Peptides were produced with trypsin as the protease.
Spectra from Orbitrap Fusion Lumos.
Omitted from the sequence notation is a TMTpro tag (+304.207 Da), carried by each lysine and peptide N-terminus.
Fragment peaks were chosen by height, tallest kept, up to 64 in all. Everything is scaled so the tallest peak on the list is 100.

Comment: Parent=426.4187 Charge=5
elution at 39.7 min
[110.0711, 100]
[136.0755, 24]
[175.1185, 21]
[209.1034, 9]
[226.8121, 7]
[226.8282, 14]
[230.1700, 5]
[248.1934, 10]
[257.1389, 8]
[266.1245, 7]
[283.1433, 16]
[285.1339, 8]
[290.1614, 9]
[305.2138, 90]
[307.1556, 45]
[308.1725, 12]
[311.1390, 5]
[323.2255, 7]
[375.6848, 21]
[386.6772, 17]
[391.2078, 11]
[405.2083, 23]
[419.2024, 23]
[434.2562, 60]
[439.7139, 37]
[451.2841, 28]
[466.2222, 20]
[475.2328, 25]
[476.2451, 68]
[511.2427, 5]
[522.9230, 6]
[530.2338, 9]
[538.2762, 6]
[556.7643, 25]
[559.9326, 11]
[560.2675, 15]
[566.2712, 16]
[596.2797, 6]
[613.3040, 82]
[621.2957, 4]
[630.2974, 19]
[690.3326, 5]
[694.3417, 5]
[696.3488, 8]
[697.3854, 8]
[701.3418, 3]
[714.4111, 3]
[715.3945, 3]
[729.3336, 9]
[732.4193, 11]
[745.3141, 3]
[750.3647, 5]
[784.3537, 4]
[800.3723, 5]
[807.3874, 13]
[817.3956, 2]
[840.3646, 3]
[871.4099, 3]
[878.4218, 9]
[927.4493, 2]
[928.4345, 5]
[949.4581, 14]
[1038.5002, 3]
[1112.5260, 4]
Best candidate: EQGLHFYAAGHHATER (99%)
Modifications: only the fixed ones
Elemental formula: C88[13C]7H139N27[15N]2O27
Calculated monoisotopic mass: 2127.0571 Da
Matched intensity: 75%
Observed mass: 2127.057 Da
Order not fixed by the main ion series: G3-L4, T14-E15
Identified fragments: Imm-H 110.0711, Imm-Y 136.0755, y1 175.1185, int. HA 209.1034, int. HF-CO 257.1389, int. AGH 266.1245, int. FY-CO 283.1433, int. HF 285.1339, intact tag 305.2138, y5++ 307.1556, int. GLH 308.1725, int. FY 311.1390, y6++ 375.6848, y3 405.2083, b1 434.2562, y8++ 439.7139, y12+++ 466.2222, y9++ 475.2328, y4 476.2451, y14+++ 522.9230, y10++ 556.7643, y5-NH3 596.2797, y5 613.3040, y11-H2O++ 621.2957, y11++ 630.2974, b4-H2O 714.4111, b4-NH3 715.3945, b4 732.4193, y6 750.3647, y7 807.3874, y8 878.4218, y9 949.4581, y10 1112.5260